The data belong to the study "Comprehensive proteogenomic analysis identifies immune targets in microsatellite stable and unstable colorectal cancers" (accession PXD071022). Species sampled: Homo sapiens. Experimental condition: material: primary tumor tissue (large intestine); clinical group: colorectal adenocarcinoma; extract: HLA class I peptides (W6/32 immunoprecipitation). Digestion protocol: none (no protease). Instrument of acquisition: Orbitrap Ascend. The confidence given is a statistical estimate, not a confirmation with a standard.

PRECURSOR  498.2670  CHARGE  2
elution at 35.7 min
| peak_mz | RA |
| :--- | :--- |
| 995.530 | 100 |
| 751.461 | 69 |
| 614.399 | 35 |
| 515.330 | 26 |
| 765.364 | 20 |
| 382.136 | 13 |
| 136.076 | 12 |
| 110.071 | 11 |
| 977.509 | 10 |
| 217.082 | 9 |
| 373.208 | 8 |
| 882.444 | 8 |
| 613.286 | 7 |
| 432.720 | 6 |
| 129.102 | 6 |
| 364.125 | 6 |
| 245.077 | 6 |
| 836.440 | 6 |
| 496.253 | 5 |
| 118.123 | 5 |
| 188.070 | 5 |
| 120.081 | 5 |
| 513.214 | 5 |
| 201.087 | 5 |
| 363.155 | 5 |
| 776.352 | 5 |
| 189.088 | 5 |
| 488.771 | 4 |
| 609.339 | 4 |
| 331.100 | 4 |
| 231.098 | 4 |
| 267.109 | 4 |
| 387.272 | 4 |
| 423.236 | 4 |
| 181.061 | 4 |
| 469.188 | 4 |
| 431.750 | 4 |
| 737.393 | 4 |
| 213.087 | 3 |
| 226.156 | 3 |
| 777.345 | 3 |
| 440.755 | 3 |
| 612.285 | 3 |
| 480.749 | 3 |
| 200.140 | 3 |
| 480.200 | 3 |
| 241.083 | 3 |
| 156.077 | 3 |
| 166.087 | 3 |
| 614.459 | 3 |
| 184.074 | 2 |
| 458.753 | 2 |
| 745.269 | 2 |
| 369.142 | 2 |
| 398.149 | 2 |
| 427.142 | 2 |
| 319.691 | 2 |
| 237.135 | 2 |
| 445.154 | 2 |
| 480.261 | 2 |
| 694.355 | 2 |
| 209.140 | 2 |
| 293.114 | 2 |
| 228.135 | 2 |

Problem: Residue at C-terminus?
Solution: L/I, that is, leucine or isoleucine.

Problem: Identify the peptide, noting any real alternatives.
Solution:
1) DEHVQRVL [0.99]

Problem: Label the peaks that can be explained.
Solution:
precursor: 995.530
y6: 751.461
y5: 614.399
y4: 515.330
b6: 765.364
b3: 382.136
imm. H: 110.071
a2: 217.082
b7^2: 432.720
b3-18: 364.125
b2: 245.077
int EH: 267.109
y3: 387.272
y7-18^2: 431.750
y7^2: 440.755
int VQ-28: 200.140
int HV: 237.135
int HV-28: 209.140
int VQ: 228.135

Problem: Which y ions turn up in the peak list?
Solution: y3, y4, y5, y6 and y7.

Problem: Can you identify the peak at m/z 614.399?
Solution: That peak, m/z 614.399, is y5: the last 5 residues (VQRVL), charge 1+.